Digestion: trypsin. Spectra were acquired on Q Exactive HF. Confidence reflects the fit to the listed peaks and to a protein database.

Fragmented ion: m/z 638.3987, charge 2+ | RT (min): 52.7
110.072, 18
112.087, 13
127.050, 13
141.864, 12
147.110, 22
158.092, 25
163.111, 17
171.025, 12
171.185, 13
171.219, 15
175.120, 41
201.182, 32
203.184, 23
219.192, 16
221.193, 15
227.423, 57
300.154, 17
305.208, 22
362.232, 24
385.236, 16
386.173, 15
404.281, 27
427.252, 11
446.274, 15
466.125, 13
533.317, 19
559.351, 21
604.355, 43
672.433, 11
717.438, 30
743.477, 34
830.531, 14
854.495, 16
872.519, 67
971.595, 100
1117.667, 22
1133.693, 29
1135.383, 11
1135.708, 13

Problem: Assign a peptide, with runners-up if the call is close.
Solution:
1) [iTRAQ8plex]-VEAILLASR: 99%

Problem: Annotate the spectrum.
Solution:
872.519,y8
604.355,b3
175.120,y1
743.477,y7
717.438,b4
404.281,b1
158.092,y1-NH3
559.351,y5
533.317,b2
854.495,y8-H2O
446.274,y4
830.531,b5
112.087,immonium R-NH3
672.433,y6
427.252,internal EAIL